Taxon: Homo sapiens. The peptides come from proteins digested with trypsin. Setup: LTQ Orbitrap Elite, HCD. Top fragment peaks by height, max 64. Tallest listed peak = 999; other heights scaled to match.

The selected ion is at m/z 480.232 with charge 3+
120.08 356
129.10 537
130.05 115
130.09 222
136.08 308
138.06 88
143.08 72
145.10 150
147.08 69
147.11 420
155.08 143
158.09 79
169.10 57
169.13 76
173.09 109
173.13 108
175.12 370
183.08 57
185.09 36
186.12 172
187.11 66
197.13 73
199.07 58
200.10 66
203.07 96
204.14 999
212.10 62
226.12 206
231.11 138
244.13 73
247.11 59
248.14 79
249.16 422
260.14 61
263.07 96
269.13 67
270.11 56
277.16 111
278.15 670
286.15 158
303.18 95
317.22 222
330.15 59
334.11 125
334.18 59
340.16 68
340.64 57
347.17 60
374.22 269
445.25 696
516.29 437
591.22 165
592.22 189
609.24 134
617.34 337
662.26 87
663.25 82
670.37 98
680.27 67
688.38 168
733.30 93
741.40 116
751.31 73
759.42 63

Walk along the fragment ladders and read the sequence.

Converting the precursor at m/z 480.232 (3+) to neutral mass gives 1437.674 Da.

The y series goes from the C-terminus, and its starting value is water plus a proton (19.018):
y1 175.12: +156.10 = R
y2 303.18: +128.06 = Q
y3 374.22: +71.04 = A
y4 445.25: +71.03 = A
y5 516.29: +71.04 = A
y6 617.34: +101.05 = T
y7 688.38: +71.04 = A
y8 759.42: +71.04 = A
Last y ion to whole peptide (MH+): 679.26 = residues not identified by this step

b series, N-terminal residue first, counted from a proton (1.007):
b(n) 347.17: +346.16 = residues not identified by this step
b(n) 609.24: +262.07 = a gap that could be D + M(+15.99), or M + M
b(n) 680.27: +71.03 = A
b(n) 751.31: +71.04 = A

Reading, N- to C-terminus: [346.16][262.07]AAATAAAQR (unresolved stretches are given as masses).

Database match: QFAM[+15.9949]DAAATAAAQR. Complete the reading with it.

346.16 Da is QFA, whose residues add up to 346.164.
262.07 Da is M[+15.9949]D, whose residues add up to 262.062.
Its calculated mass is 1437.667 Da, and the precursor gives 1437.674.

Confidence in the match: 99%
Assigned peaks: 175.12 -> y1, 303.18 -> y2, 374.22 -> y3, 445.25 -> y4, 516.29 -> y5, 617.34 -> y6, 688.38 -> y7, 759.42 -> y8, 347.17 -> b3, 609.24 -> b5, 680.27 -> b6, 751.31 -> b7, 158.09 -> y1-NH3, 286.15 -> y2-NH3, 670.37 -> y7-H2O, 741.40 -> y8-H2O, 330.15 -> b3-NH3, 591.22 -> b5-H2O, 592.22 -> b5-NH3, 662.26 -> b6-H2O, 663.25 -> b6-NH3, 733.30 -> b7-H2O, 248.14 -> a2, 226.12 -> int(AAT-H2O), 244.13 -> int(AAT), 334.11 -> int(AM[+15.9949]D), 120.08 -> immonium F